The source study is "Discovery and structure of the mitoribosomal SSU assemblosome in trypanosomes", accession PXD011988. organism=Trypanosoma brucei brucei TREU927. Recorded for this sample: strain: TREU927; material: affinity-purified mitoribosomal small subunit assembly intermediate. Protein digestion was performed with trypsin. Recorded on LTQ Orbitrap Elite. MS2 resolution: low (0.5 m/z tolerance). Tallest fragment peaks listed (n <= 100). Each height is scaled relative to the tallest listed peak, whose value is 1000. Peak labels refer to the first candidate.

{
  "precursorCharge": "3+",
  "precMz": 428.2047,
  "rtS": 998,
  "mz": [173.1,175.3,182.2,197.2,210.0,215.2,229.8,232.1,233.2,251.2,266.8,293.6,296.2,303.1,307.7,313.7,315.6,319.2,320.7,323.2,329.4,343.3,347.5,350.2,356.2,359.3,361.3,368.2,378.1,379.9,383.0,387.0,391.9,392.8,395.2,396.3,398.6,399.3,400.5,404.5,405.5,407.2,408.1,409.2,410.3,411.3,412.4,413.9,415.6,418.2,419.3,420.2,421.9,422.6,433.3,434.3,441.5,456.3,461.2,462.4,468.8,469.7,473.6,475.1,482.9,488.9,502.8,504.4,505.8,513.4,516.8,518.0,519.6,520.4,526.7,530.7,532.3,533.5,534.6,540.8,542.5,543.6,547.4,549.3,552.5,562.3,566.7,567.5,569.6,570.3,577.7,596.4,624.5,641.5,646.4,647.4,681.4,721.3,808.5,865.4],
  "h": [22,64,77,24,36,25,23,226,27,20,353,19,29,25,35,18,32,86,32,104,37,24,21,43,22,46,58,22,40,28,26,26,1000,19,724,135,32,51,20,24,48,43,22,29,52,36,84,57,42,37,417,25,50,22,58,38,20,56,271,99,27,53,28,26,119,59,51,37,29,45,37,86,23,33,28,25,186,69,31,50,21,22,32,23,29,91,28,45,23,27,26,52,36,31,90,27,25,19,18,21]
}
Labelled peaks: 319.2 [y(3) +GSR], 418.2 [y(4) +V], 562.3 [y(6) +SG], 721.3 [b(5)], 808.5 [b(6) +S], 865.4 [b(7) +G], 482.9 [b(8)++ or y(9)-H2O++]
Sequence: HYIFC(cam)SGVGSR [0.85]
Mods: carbamidomethylation on C5
Formula: C56H83N17O16S
Theoretical neutral mass: 1281.5924 Da
Error: -0.1 ppm
Matched intensity: 6%
Backbone bonds with an ion: 4 of 10
Protein: REH2-associated factor 2 (H2F2, Q584U2)
Species: Trypanosoma brucei